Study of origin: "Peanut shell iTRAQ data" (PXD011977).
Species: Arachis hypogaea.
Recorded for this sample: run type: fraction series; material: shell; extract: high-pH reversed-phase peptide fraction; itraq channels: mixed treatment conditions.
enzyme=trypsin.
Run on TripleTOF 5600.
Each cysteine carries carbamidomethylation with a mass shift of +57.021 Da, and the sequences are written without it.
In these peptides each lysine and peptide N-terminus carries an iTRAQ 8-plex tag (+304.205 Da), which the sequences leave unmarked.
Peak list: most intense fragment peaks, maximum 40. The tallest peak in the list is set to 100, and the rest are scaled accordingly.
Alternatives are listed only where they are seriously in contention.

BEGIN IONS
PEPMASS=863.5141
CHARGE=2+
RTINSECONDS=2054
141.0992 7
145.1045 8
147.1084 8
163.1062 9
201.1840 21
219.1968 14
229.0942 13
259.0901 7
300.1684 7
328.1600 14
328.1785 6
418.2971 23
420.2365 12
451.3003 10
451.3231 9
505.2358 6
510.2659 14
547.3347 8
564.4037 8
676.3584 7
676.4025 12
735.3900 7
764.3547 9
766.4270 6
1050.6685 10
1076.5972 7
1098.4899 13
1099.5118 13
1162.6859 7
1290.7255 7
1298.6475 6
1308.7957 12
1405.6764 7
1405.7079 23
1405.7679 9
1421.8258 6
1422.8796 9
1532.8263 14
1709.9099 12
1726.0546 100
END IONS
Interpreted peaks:
- 451.3231: y1
- 564.4037: y2
- 1050.6685: y6
- 1308.7957: y8
- 418.2971: b1
- 547.3347: b2
- 676.4025: b3
- 1162.6859: b7
- 1290.7255: y8-H2O
- 1726.0546: p
Matches:
1. IEEPILYIK (prob. 99%)
PTMs: only the fixed ones
Error: -23.2 ppm
Matched intensity: 39%
Source protein: PCI domain-containing protein (Ahy_Scaffold1g107375, A0A444WVK7)
Precursor neutral mass: 1725.014 Da